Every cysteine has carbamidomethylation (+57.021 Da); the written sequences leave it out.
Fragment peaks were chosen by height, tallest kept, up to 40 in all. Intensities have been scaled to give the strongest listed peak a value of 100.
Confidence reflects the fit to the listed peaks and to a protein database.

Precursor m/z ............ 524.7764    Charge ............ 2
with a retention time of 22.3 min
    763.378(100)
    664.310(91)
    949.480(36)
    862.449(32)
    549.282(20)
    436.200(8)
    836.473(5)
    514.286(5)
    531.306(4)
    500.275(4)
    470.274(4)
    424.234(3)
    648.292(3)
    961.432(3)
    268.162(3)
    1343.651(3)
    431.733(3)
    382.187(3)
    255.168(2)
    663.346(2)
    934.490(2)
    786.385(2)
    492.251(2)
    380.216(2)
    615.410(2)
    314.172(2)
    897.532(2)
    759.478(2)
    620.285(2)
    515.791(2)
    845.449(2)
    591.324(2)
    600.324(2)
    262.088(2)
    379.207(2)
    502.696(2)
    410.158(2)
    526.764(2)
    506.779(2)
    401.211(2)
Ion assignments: 436.200 y3 +TCR; 549.282 y4 +I; 949.480 y8; 500.275 b5
Possible sequences:
1) VATVEITCR | strong, 85%
2) other | very weak, 15%
Formula: C43H77N13O15S; Calculated mass: 1047.5383 Da; Precursor mass error: -0.0 ppm; Intensity explained: 18%; Bonds covered: 3 of 8; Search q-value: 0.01; Observed mass: 1047.538 Da; Residues the ladder does not order: A2-E5, T7-R9

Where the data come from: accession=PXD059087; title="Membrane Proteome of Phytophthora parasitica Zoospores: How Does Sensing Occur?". The sample was prepared from Phytophthora nicotianae. Conditions of this sample: material: zoospore cell body membrane fraction; time: zoospore stage; medium: V8 liquid medium, then 2% water agar for 7 days, zoospores released in water; extract: membrane-enriched (Mem-PER), SDS-PAGE gel band in-gel tryptic digest. Protein digestion was performed with trypsin. MS/MS acquired on timsTOF Pro.